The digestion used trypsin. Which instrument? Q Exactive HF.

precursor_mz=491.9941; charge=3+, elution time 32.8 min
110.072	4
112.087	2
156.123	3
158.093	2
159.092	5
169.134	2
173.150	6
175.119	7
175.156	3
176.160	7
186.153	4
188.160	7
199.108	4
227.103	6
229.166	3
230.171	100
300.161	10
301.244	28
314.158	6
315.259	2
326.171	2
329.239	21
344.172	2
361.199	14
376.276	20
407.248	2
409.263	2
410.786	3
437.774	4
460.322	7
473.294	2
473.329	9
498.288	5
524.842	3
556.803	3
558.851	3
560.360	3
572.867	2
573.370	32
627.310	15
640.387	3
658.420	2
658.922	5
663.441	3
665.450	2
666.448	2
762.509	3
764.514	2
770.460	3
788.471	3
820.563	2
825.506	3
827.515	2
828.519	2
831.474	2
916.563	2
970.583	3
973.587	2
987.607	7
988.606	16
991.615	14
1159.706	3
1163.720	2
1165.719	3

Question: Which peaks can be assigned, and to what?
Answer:
  376.276 y1
  820.563 y3
  410.786 y3²⁺
  460.322 y4²⁺
  524.842 y5²⁺
  573.370 y6²⁺
  329.239 b1
  301.244 a1
  326.171 int. PEV
  770.460 int. PEVSK(+229.16)
  230.171 intact tag

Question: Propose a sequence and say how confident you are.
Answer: (+229.16)-VPEVSK(+229.16)K(+229.16)
Posterior probability: 99%
Alternative assignments: none found

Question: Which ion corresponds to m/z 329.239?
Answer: m/z 329.239, ion b1, the first residue (V), charge 1+.

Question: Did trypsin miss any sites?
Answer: Missed cleavage count: 1; located after K6.

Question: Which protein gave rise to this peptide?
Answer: Titin (Ttn, A2ASS6), residues 10092 to 10098.